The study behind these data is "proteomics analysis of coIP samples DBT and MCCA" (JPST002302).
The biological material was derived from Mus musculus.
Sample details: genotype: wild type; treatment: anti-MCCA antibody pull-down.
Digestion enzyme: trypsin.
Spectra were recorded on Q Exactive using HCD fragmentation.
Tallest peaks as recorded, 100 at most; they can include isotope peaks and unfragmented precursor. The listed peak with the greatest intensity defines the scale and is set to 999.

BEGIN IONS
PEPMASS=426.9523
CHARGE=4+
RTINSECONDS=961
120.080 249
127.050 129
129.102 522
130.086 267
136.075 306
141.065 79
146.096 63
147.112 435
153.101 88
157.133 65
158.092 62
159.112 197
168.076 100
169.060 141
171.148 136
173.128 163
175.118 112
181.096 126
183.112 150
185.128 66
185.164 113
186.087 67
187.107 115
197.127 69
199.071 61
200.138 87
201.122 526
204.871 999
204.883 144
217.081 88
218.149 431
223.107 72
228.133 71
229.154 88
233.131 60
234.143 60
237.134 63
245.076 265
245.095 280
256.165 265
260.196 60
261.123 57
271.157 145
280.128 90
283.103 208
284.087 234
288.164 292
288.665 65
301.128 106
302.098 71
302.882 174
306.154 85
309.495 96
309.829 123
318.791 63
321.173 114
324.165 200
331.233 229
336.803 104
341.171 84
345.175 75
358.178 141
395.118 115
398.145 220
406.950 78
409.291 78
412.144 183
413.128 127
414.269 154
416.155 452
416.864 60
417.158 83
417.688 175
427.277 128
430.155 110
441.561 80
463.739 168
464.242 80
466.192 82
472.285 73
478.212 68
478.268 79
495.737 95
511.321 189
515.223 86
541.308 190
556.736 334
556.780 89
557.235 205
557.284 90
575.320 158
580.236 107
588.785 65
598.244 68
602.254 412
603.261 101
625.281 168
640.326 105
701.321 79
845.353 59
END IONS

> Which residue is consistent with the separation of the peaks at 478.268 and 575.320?
Spacing 97.052 -> proline (P), residue mass 97.053.

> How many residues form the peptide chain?
Residue count: 15.

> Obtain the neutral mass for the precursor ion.
The expression (m/z − 1.00728) × 4 evaluates to 1703.780 Da.

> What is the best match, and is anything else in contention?
QGDEVSVHYDPM(ox)IAK
Estimated confidence: very high

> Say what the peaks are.
y1+: 147.112
y2+: 218.149
y3+: 331.233
y4+: 478.268
y5+: 575.320
y5++: 288.164
y8++: 495.737
y10++: 588.785
b2+: 186.087
b4+: 430.155
y1-H2O+: 129.102
y1-NH3+: 130.086
y2-H2O+: 200.138
y2-NH3+: 201.122
y4-CH4SO+: 414.269
y5-CH4SO+: 511.321
y5-CH4SO++: 256.165
y8-CH4SO++: 463.739
b2-H2O+: 168.076
b2-NH3+: 169.060
b3-H2O+: 283.103
b3-NH3+: 284.087
b4-H2O+: 412.144
b4-NH3+: 413.128
b6-H2O+: 598.244
b8-H2O++: 417.688
b10-H2O++: 556.736
a2+: 158.092
GDE internal: 302.098
SVH-H2O internal: 306.154
SVH internal: 324.165
PM(ox)I internal: 358.178
HYD internal: 416.155
VHYD internal: 515.223
Imm-Y: 136.075
y5++ isotope: 288.665
HYD internal isotope: 417.158
y8-CH4SO++ isotope: 464.242
b10-H2O++ isotope: 557.235